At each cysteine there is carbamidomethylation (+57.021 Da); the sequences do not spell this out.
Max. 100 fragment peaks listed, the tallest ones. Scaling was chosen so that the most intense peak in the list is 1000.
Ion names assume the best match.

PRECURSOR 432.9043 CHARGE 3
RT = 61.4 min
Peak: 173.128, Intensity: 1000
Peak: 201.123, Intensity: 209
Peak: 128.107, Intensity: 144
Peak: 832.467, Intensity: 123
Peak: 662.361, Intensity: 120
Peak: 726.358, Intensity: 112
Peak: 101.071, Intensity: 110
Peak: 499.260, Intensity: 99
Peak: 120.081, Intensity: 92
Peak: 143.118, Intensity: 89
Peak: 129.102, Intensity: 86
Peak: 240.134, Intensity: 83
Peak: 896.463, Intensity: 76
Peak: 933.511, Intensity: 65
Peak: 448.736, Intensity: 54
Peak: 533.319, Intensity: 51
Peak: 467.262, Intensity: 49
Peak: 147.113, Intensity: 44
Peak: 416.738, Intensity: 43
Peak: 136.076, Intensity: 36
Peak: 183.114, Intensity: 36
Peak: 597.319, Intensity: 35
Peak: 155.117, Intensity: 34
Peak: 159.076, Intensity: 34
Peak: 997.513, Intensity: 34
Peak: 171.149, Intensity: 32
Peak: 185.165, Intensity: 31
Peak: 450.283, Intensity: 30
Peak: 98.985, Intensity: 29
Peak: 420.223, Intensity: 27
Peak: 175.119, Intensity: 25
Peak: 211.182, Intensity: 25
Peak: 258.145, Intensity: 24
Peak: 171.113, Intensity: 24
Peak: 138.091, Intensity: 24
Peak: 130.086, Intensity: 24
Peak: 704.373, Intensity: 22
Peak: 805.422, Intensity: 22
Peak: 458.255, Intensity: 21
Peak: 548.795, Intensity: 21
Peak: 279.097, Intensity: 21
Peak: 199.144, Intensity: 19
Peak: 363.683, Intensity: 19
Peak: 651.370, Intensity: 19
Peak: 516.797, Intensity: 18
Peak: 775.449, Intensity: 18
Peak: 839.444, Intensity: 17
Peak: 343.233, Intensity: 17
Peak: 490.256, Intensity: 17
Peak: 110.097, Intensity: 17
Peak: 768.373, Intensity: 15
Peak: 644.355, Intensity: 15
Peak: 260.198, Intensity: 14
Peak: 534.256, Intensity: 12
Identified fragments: y1+ +K = 147.113 | y3+ +FR = 450.283 | y4+ +M[+15.9949] = 597.319 | y5+ +E = 726.358 | y5++ = 363.683 | y6+ +I = 839.444 | y6++ = 420.223 | y7+ +G = 896.463 | y7++ = 448.736 | y8+ +T = 997.513 | y8++ = 499.260 | y9++ +V = 548.795 | b2+ +TV = 201.123 | y1-H2O+ = 129.102 | y1-NH3+ = 130.086 | y4-CH4SO+ = 533.319 | y5-CH4SO+ = 662.361 | y6-CH4SO+ = 775.449 | y7-CH4SO+ = 832.467 | y7-CH4SO++ = 416.738 | y8-CH4SO+ = 933.511 | y8-CH4SO++ = 467.262 | y8-H2O++ = 490.256 | y9-CH4SO++ = 516.797 | b2-H2O+ = 183.114 | a2+ = 173.128 | internal GI-CO = 143.118 | internal TG = 159.076 | internal GI = 171.113 | internal VV-CO = 171.149 | internal VV = 199.144 | internal VTG-H2O = 240.134 | internal VTG = 258.145 | immonium F = 120.081
What it could be:
- TVVTGIEM[+15.9949]FRK - 99%
Theoretical neutral mass: 1295.6908 Da; Precursor mass error: +0.2 ppm; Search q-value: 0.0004; Stretches of unproven order: T1-V2, F9-R10

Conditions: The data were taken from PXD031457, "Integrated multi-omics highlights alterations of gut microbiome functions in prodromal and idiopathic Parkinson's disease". Sample details: organism: human gut metagenome; material: feces. The enzyme used for digestion was trypsin. Mass spectrometer used: Q Exactive HF.